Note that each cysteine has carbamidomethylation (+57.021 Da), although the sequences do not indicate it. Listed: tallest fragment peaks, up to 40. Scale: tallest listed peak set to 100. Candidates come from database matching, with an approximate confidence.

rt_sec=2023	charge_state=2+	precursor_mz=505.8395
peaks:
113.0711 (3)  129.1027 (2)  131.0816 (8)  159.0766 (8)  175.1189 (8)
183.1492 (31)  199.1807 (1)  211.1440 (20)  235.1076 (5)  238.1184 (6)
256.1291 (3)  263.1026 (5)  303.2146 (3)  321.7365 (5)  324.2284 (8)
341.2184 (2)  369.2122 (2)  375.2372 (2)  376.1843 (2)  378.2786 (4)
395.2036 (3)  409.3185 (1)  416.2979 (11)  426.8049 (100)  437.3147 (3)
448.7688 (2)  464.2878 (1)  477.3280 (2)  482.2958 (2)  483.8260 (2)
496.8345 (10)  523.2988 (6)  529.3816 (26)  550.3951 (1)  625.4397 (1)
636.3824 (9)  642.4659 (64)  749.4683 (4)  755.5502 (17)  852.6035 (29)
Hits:
* GTPILILKR	secure
Theoretical neutral mass: 1009.6648 Da; Bond coverage: 8 of 8; Order not shown by the fragments: none
Marked peaks: 131.0816 a2, 159.0766 b2, 175.1189 y1, 183.1492 PI-CO internal, 211.1440 PI internal, 238.1184 b3-H2O, 256.1291 b3, 303.2146 y2, 321.7365 y5 2+, 324.2284 PIL internal, 341.2184 a4, 369.2122 b4, 378.2786 y6 2+, 416.2979 y3, 426.8049 y7 2+, 437.3147 PILI internal, 464.2878 b5-H2O, 477.3280 y8 2+, 482.2958 b5, 496.8345 precursor-H2O 2+, 529.3816 y4, 550.3951 PILIL internal, 625.4397 y5-NH3, 642.4659 y5, 755.5502 y6, 852.6035 y7

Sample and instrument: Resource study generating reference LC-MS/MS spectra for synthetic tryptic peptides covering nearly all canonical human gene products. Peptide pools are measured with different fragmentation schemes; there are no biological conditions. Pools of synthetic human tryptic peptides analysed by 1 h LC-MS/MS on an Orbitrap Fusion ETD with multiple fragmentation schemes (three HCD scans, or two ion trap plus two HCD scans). The sample: run type: standard. Fragmentation was carried out by HCD. Material: synthetic peptides.